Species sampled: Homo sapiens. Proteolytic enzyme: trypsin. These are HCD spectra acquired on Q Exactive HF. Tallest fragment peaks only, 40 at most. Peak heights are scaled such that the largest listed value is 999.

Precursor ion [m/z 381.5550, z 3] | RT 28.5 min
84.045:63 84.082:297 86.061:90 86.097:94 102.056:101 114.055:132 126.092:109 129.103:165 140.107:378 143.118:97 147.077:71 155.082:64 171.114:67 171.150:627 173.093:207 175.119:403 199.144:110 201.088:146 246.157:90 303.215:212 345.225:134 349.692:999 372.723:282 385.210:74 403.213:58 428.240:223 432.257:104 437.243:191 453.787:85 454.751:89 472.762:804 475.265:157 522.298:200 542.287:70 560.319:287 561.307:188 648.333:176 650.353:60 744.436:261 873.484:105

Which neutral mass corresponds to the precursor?
1141.643 Da, where the mass equals 3 times (m/z − 1.00728).

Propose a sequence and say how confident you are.
VVAEK(prop)QEKR
Match confidence: fairly confident, 90%

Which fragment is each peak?
175.12 y1 +R
303.22 y2 +K
432.26 y3 +E
560.32 y4 +Q
744.44 y5 +K(prop)
372.72 y5^2+
873.48 y6 +E
437.24 y6^2+
472.76 y7^2+ +A
522.30 y8^2+ +V
199.14 b2 +VV
428.24 y6-H2O^2+
171.15 a2
143.12 VA-CO internal
171.11 VA internal
173.09 AE-CO internal
201.09 AE internal
385.21 AEK(prop) internal
84.05 Imm-E-H2O
84.08 Imm-K-NH3
102.06 Imm-E